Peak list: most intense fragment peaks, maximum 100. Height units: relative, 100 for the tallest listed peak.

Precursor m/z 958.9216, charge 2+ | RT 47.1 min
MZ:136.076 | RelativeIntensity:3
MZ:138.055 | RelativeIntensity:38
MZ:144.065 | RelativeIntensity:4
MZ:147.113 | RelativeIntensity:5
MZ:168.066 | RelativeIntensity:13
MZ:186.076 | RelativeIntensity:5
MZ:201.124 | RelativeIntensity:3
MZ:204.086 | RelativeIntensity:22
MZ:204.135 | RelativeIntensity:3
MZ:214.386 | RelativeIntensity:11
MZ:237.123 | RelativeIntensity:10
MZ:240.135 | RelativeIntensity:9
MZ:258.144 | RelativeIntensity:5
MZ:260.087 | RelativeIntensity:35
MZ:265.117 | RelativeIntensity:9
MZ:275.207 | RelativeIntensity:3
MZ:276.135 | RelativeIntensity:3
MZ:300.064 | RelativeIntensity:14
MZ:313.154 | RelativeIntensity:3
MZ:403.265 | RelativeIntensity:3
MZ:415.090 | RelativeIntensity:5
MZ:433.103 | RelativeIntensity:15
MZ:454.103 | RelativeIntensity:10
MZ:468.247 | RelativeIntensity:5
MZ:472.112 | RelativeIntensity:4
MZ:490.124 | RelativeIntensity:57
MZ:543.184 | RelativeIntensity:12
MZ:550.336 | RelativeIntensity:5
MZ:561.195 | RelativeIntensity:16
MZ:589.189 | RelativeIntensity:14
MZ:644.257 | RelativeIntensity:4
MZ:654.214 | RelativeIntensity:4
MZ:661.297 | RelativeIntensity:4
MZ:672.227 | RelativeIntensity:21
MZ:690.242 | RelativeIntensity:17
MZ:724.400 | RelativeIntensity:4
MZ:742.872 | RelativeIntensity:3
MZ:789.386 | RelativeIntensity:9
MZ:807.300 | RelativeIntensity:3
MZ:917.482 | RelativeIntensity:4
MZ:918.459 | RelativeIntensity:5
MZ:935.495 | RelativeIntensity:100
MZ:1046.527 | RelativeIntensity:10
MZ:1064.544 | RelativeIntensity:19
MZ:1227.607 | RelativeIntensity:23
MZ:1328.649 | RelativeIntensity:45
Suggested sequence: C(+39.99)SSDGVTYEPNSSFQKK
ID confidence: likely, 70%
Other possibilities: none of these (long shot, 30%)
Precursor neutral mass: 1915.829 Da
Annotation: 147.113 -> y1+, 275.207 -> y2+, 403.265 -> y3+, 550.336 -> y4+, 724.400 -> y6+, 935.495 -> y8+, 468.247 -> y8++, 1064.544 -> y9+, 1227.607 -> y10+, 1328.649 -> y11+, 742.872 -> y13++, 433.103 -> b4+, 490.124 -> b5+, 589.189 -> b6+, 690.242 -> b7+, 917.482 -> y8-H2O+, 918.459 -> y8-NH3+, 1046.527 -> y9-H2O+, 300.064 -> b3-H2O+, 415.090 -> b4-H2O+, 472.112 -> b5-H2O+, 672.227 -> b7-H2O+, 561.195 -> a6+, 201.124 -> internal VT, 237.123 -> internal TY-CO, 240.135 -> internal GVT-H2O, 258.144 -> internal GVT, 260.087 -> internal SDG, 265.117 -> internal TY, 276.135 -> internal FQ, 661.297 -> internal PNSSFQ, 136.076 -> immonium Y

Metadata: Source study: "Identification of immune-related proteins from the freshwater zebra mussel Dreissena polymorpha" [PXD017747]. Source species: Dreissena polymorpha. Digestion: trypsin. MS used: Q Exactive HF.